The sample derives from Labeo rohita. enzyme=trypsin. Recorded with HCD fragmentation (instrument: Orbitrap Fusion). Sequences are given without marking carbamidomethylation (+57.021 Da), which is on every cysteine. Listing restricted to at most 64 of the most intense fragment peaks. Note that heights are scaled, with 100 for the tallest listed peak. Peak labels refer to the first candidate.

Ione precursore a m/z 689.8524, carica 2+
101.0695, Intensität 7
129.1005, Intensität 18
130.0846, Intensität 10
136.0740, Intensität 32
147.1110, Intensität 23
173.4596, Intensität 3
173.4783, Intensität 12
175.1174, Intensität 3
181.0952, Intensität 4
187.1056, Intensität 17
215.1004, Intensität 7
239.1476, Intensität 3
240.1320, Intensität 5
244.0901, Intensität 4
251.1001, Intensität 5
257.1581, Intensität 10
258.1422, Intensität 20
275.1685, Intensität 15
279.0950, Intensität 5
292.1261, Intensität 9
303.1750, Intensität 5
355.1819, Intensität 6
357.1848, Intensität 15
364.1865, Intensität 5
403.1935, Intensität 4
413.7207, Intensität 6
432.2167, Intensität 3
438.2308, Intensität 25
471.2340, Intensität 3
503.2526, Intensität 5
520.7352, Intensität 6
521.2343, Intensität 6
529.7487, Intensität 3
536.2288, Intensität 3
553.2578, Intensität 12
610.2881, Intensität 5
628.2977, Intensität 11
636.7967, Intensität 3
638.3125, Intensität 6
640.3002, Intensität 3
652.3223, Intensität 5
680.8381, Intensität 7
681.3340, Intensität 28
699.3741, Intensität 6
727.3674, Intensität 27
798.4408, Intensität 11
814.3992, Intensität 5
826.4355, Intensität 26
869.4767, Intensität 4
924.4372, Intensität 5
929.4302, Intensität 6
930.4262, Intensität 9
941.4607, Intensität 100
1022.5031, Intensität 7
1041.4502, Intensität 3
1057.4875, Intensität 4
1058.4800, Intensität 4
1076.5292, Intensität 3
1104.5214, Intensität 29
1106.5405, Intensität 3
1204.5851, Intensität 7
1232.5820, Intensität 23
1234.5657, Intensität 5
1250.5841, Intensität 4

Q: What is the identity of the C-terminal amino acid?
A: Lysine (K).

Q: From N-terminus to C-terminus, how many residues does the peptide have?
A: A total of 12 residues.

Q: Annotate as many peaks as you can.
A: 147.1110 is y1 +K, 275.1685 is y2 +Q, 438.2308 is y3 +Y, 553.2578 is y4 +D, 652.3223 is y5 +V, 1022.5031 is y9, 357.1848 is b3 +RAE, 628.2977 is b6 +PSS, 727.3674 is b7 +V, 364.1865 is b7^2, 826.4355 is b8 +V, 413.7207 is b8^2, 941.4607 is b9 +D, 471.2340 is b9^2, 1104.5214 is b10 +Y, 1232.5820 is b11 +Q, 129.1005 is y1-H2O, 130.0846 is y1-NH3, 257.1581 is y2-H2O, 258.1422 is y2-NH3, 536.2288 is y4-NH3, 610.2881 is b6-H2O, 355.1819 is b7-H2O^2, 924.4372 is b9-NH3, 699.3741 is a7, 798.4408 is a8, 1076.5292 is a10, 1204.5851 is a11, 680.8381 is precursor-H2O^2, 681.3340 is precursor-NH3^2, 187.1056 is int(SV), 215.1004 is int(VD), 251.1001 is int(DY-CO), 279.0950 is int(DY), 292.1261 is int(YQ), 101.0695 is immonium Q, 136.0740 is immonium Y

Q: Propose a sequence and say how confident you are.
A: {"RAEPSSVVDYQK": "99%"}

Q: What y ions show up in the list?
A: y1, y2, y3, y4, y5 and y9.

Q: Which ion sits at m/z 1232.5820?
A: Ion b11 is the peak at m/z 1232.5820: the first 11 residues (RAEPSSVVDYQ), charge 1+.

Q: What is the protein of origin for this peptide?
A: Annexin (H4Q32_018301, A0ABQ8LD50), residues 177 to 188.

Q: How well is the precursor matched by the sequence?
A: Theoretical m/z 689.8517; mass error +1.0 ppm.